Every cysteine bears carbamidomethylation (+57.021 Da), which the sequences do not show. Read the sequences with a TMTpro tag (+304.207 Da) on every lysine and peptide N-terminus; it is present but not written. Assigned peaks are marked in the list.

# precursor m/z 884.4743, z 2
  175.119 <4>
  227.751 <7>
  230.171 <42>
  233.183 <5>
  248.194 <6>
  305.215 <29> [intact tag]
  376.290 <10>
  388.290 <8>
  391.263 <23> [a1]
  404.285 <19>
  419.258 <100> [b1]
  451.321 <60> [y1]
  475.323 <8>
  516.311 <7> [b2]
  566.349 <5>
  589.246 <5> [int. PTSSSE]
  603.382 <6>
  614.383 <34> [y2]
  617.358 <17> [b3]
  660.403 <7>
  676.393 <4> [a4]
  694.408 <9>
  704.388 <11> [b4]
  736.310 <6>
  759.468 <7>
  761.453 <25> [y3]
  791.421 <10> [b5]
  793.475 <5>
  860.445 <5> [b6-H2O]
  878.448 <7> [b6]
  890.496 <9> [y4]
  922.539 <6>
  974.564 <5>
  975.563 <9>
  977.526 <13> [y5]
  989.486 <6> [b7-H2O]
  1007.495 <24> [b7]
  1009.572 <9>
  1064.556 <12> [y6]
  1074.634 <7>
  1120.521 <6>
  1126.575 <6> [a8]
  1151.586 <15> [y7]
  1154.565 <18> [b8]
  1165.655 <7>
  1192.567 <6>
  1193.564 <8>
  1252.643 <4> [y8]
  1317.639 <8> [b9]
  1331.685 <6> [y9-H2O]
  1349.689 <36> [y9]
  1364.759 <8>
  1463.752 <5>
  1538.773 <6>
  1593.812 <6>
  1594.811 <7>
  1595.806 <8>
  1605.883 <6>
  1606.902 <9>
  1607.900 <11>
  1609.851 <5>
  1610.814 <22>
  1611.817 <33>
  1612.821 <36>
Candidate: NPTSSSEFYK
Confidence: 99%
Modified residues: only the fixed ones
Precursor error: +0.2 ppm
Bonds covered: 9 of 9
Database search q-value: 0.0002
From protein: Angiomotin (AMOT, Q4VCS5)

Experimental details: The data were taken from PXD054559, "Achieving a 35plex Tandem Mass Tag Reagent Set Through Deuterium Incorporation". The specimen is from Homo sapiens. The sample: material: cells. The digesting enzyme was trypsin. Fragmentation type: HCD.